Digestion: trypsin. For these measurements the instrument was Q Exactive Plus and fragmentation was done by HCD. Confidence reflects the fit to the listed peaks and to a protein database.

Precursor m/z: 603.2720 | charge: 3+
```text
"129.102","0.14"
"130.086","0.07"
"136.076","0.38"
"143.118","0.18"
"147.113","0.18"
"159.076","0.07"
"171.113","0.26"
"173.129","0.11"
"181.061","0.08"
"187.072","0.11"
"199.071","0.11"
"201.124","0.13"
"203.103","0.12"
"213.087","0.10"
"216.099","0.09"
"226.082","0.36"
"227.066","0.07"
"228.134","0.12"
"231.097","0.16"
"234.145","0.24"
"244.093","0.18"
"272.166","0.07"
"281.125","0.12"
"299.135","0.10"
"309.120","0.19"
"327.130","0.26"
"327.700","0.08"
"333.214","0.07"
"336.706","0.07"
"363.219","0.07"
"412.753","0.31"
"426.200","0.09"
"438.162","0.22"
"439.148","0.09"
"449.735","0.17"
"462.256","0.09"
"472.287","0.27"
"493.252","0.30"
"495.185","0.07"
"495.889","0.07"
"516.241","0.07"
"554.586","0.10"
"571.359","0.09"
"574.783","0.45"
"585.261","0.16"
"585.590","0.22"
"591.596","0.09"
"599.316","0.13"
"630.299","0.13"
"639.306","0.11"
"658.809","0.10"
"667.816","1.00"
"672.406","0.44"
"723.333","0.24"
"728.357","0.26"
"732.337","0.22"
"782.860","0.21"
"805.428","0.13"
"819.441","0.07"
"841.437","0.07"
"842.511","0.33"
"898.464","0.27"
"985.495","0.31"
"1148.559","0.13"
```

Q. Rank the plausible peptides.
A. ENTEGEYSGIEHEVSK (0.99)

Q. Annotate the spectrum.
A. y1-H2O (129.102); y1-NH3 (130.086); immonium Y (136.076); int. GI-CO (143.118); y1 (147.113); int. EG-CO (159.076); int. GI (171.113); int. EG (187.072); int. TE-CO (203.103); int. TE-H2O (213.087); a2 (216.099); b2-H2O (226.082); b2-NH3 (227.066); int. TE (231.097); y2 (234.145); b2 (244.093); b3-H2O (327.130); y3 (333.214); y8++ (449.735); y4 (462.256); y9++ (493.252); y10++ (574.783); y5 (599.316); y11-H2O++ (630.299); y11++ (639.306); y12-H2O++ (658.809); y12++ (667.816); y13-H2O++ (723.333); y6 (728.357); y13++ (732.337); y14++ (782.860); y7 (841.437); y8 (898.464); y9 (985.495); y10 (1148.559)

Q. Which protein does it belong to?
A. Isocitrate dehydrogenase [NAD] subunit, mitochondrial (WBGene00278357, A0A2A6CCQ7, Pristionchus pacificus), residues 136 to 151.

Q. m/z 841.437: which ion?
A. m/z 841.437: y7, the last 7 residues (IEHEVSK), charge 1+.

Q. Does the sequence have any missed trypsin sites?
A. None.

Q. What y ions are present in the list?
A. y1, y2, y3, y4, y5, y6, y7, y8, y9, y10, y11, y12, y13 and y14.